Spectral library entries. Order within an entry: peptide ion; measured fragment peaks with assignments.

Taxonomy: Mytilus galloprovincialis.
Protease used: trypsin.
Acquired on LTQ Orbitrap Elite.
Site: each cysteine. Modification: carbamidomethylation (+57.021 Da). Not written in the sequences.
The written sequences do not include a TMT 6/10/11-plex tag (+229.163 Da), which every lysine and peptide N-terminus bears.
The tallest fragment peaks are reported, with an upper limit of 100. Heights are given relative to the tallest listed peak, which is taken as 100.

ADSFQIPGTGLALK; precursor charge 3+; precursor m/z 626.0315
[101.069,8%] (Q immonium)
[102.054,2%]
[110.070,6%]
[120.080,33%] (F immonium)
[136.075,2%]
[143.117,3%]
[155.080,14%] (int. PG)
[159.076,2%] (int. GT)
[159.090,2%]
[167.092,2%]
[173.148,2%]
[188.158,2%]
[198.086,2%]
[210.122,3%]
[212.101,2%]
[230.168,39%] (intact tag)
[238.117,4%] (int. PGT-H2O)
[248.179,11%]
[251.245,24%]
[255.246,23%]
[255.259,21%]
[256.127,7%] (int. PGT)
[259.259,22%]
[259.272,26%]
[269.122,5%]
[272.159,3%] (int. TGL)
[283.174,2%]
[295.137,7%]
[301.185,2%]
[301.205,6%] (b1)
[311.671,2%]
[313.148,11%] (int. PGTG)
[329.181,2%] (int. GTGL)
[330.268,3%]
[331.252,2%]
[344.249,2%]
[346.993,2%]
[361.209,2%]
[376.272,45%] (y1)
[380.226,2%]
[389.698,2%]
[398.237,12%]
[400.247,2%]
[408.222,3%]
[416.231,21%] (b2)
[426.232,5%] (int. PGTGL)
[426.689,2%]
[431.186,4%]
[443.279,2%]
[451.265,3%]
[469.274,3%]
[475.268,6%] (a3)
[479.258,4%]
[485.251,5%] (b3-H2O)
[489.355,31%] (y2)
[492.252,2%]
[497.268,6%] (int. PGTGLA)
[499.523,2%]
[503.262,53%] (b3)
[504.331,6%]
[505.311,3%]
[507.325,3%]
[532.255,2%]
[560.392,46%] (y3)
[563.865,2%]
[575.365,7%]
[576.350,4%]
[594.296,2%]
[611.354,2%]
[616.205,2%]
[621.288,4%]
[622.334,38%] (a4)
[623.289,3%]
[632.318,5%] (b4-H2O)
[649.346,2%]
[650.330,69%] (b4)
[667.355,27%]
[673.474,7%] (y4)
[692.910,3%]
[720.947,2%]
[729.058,2%]
[730.496,15%] (y5)
[750.393,38%] (a5)
[768.356,4%]
[778.387,100%] (b5)
[831.538,2%] (y6)
[855.391,4%]
[863.475,8%] (a6)
[870.558,3%] (y7-H2O)
[888.562,12%] (y7)
[891.469,36%] (b6)
[931.358,2%]
[967.601,2%] (y8-H2O)
[985.616,24%] (y8)
[1053.157,2%]
[1220.953,3%]
[1294.067,3%]
[1369.935,3%]
[1476.302,3%]
[1530.081,3%]
Assignment confidence: 99%

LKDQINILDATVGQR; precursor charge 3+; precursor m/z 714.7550
[101.115,35%]
[110.070,10%]
[116.070,3%]
[120.080,12%]
[141.101,5%]
[158.092,6%] (y1-NH3)
[173.149,6%]
[175.117,23%] (y1)
[186.087,5%]
[186.152,4%]
[188.159,7%]
[199.179,3%]
[199.213,36%]
[200.139,4%]
[201.122,5%]
[203.156,8%]
[204.133,5%]
[216.133,3%]
[226.117,4%]
[228.133,9%]
[230.169,59%] (intact tag)
[248.179,10%]
[253.240,88%]
[253.252,100%]
[255.247,93%]
[255.259,57%]
[257.253,56%]
[257.266,50%]
[259.272,67%]
[261.155,6%]
[269.124,4%]
[287.190,4%]
[288.118,4%] (int. DAT)
[315.258,6%] (a1)
[318.210,13%]
[326.144,11%]
[343.171,8%] (y3-NH3)
[343.251,8%] (b1)
[360.197,9%] (y3)
[362.202,3%]
[386.258,7%]
[404.266,5%]
[407.769,8%]
[408.270,37%] (b3^2)
[442.238,4%] (y4-NH3)
[446.312,16%]
[459.262,4%] (y4)
[499.341,12%]
[514.844,7%]
[516.274,4%]
[560.310,5%] (y5)
[571.289,4%]
[571.865,6%]
[604.353,6%]
[604.744,4%]
[612.424,23%]
[613.328,6%]
[631.348,57%] (y6)
[642.404,5%] (b7^2)
[657.407,3%]
[658.408,6%]
[661.414,7%]
[729.855,3%]
[746.374,25%] (y7)
[759.488,14%]
[760.479,7%]
[789.470,5%]
[803.483,5%]
[815.531,10%] (b3)
[816.513,23%]
[859.459,17%] (y8)
[873.511,14%]
[915.595,9%] (a4)
[943.590,24%] (b4)
[958.602,9%]
[972.534,10%] (y9)
[982.513,4%]
[994.563,5%]
[1013.591,4%]
[1016.595,6%]
[1056.672,13%] (b5)
[1086.583,23%] (y10)
[1092.559,6%]
[1093.571,16%]
[1170.715,41%] (b6)
[1199.660,6%] (y11)
[1207.649,3%]
[1248.676,41%]
[1263.426,3%]
[1270.656,4%]
[1310.689,5%] (y12-NH3)
[1327.714,14%] (y12)
[1357.771,4%]
[1441.300,5%]
[1459.699,4%]
[1511.899,12%] (b9)
[1631.308,4%]
[1828.973,5%]
[1833.001,6%]
[1985.117,12%]
Assignment confidence: 99%

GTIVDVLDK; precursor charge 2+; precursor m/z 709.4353
[110.071,3%]
[120.080,3%]
[132.141,2%]
[136.076,2%]
[173.149,6%]
[175.119,3%]
[175.157,2%]
[185.165,2%]
[186.153,5%]
[187.107,1%]
[187.144,3%]
[188.159,7%]
[211.837,1%]
[215.103,2%]
[215.139,2%]
[221.160,1%]
[229.166,4%]
[230.114,2%]
[230.170,86%] (intact tag)
[248.180,2%]
[251.247,73%]
[253.241,80%]
[253.253,73%]
[254.150,1%]
[255.248,71%]
[255.260,86%]
[259.196,6%] (a1)
[259.261,93%]
[259.274,76%]
[261.267,100%]
[287.191,13%] (b1)
[314.171,2%] (int. VDV)
[315.259,4%]
[328.186,5%] (int. IVD)
[330.269,2%]
[331.217,2%]
[331.254,2%]
[344.212,5%]
[351.311,5%]
[360.244,22%] (a2)
[370.229,3%] (b2-H2O)
[375.271,2%]
[376.275,49%] (y1)
[385.814,1%]
[388.239,40%] (b2)
[429.300,3%]
[430.895,1%]
[449.272,1%]
[457.297,3%]
[473.328,26%] (a3)
[474.276,1%] (y2-NH3)
[483.313,2%] (b3-H2O)
[491.301,15%] (y2)
[500.340,1%]
[501.322,40%] (b3)
[515.297,1%]
[529.097,1%]
[531.926,1%]
[537.639,2%]
[556.401,3%]
[557.292,1%]
[572.394,7%] (a4)
[600.391,17%] (b4)
[604.385,20%] (y3)
[606.368,1%]
[614.356,2%]
[617.417,2%]
[632.334,1%]
[642.140,1%]
[643.433,7%]
[649.705,1%]
[671.390,1%]
[697.406,4%] (b5-H2O)
[703.453,18%] (y4)
[714.413,3%]
[715.417,97%] (b5)
[786.491,10%] (a6)
[789.274,1%]
[801.465,2%]
[809.991,2%]
[814.485,16%] (b6)
[818.480,15%] (y5)
[831.437,1%]
[849.366,1%]
[917.549,11%] (y6)
[925.493,2%]
[927.574,10%] (b7)
[1011.649,2%]
[1030.627,3%] (y7)
[1042.594,12%] (b8)
[1060.606,3%]
[1066.629,2%]
[1131.680,2%] (y8)
[1188.685,3%]
[1259.734,14%]
[1262.747,18%]
[1264.740,4%]
[1356.667,2%]
[1394.081,3%]
[1417.866,19%] (prec)
Assignment confidence: 99%